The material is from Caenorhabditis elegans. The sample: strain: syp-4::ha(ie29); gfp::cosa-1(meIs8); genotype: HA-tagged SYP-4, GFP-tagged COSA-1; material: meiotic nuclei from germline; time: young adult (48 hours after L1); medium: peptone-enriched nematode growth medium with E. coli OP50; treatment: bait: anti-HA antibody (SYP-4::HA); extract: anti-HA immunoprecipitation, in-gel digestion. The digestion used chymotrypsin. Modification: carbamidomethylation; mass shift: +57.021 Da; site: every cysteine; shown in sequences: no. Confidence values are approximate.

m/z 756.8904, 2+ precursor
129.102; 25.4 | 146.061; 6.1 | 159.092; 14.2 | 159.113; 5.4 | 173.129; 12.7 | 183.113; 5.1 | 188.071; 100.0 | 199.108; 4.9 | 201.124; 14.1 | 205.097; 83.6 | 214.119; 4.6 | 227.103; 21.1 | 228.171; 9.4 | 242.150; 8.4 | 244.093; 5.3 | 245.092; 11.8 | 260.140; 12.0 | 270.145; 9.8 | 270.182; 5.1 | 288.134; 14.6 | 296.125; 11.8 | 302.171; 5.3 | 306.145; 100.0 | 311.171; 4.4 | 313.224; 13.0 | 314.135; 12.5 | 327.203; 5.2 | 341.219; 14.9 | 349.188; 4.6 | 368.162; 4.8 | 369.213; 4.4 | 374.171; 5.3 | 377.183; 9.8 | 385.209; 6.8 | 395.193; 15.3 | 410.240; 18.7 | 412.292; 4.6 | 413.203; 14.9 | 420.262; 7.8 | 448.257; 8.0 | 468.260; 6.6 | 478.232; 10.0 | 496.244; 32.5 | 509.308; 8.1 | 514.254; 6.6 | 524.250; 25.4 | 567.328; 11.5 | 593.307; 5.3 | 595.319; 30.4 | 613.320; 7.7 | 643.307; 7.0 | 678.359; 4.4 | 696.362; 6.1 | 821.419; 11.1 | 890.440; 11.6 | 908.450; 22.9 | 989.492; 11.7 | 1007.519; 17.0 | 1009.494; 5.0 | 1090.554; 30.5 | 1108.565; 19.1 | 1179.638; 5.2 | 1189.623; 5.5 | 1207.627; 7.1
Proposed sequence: VKGYFPESVTVTW
Confidence: almost certain
Alternative assignments: none close
Elemental formula: C73H105N15O20 | Theoretical neutral mass: 1511.7660 Da | Backbone bonds with an ion: 9 of 12 | Observed mass: 1511.766 Da
Assignments:
mz,ion
159.092,Imm-W
173.129,internal VT-CO
183.113,internal VT-H2O
199.108,internal PE-CO
201.124,internal VT
205.097,y1
227.103,internal PE
228.171,b2
288.134,y2-H2O
296.125,internal PES-H2O
302.171,internal TVT
306.145,y2
314.135,internal PES
349.188,internal KGY
368.162,internal GYF
374.171,internal FPE
413.203,internal PESV
420.262,a4
448.257,b4
514.254,internal PESVT
567.328,a5
595.319,b5
613.320,internal PESVTV
821.419,b7
890.440,b8-H2O
908.450,b8
1007.519,b9
1090.554,b10-H2O
1108.565,b10
1179.638,a11
1189.623,b11-H2O
1207.627,b11